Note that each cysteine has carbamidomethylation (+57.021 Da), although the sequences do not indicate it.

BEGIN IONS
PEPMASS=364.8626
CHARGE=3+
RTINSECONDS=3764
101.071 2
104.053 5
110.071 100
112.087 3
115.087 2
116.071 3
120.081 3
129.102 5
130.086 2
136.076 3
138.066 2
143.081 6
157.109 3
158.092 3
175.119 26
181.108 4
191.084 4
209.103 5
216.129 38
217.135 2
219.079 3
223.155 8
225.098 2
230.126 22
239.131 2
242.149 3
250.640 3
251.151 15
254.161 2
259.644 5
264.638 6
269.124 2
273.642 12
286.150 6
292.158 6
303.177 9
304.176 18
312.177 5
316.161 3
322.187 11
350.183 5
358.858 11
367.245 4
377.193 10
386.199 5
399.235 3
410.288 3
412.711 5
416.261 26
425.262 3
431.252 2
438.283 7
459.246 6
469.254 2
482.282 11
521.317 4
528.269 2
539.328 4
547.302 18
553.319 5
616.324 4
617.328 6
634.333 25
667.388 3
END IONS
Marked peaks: 175.12 y1 +R, 303.18 y2 +Q, 416.26 y3 +L, 547.30 y4 +M, 634.33 y5 +S, 386.20 y6²⁺ +H, 251.15 b2 +HL, 322.19 b3 +A, 459.25 b4 +H, 230.13 b4²⁺, 273.64 b5²⁺ +S, 157.11 y1-H2O, 158.09 y1-NH3, 286.15 y2-NH3, 399.24 y3-NH3, 616.32 y5-H2O, 377.19 y6-H2O²⁺, 412.71 y7-H2O²⁺, 469.25 y8-H2O²⁺, 304.18 b3-H2O, 528.27 b5-H2O, 264.64 b5-H2O²⁺, 223.16 a2, 431.25 a4, 358.86 precursor-H2O³⁺, 181.11 internal AH-CO, 191.08 internal SM-CO, 209.10 internal AH, 219.08 internal SM, 225.10 internal HS, 242.15 internal LQ, 101.07 imm Q, 104.05 imm M, 110.07 imm H, 112.09 imm R-NH3
Proposed peptide: HLAHSMLQR 99%
Modified residues: none; Bonds covered: 7 of 8; Protein's organism: Homo sapiens; Precursor neutral mass: 1091.566 Da; Order taken from the database: H1-L2

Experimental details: The sample was taken from Homo sapiens. Conditions of this sample: material: ejaculated spermatozoa. Proteins were proteolysed with trypsin. The fragments were produced by HCD.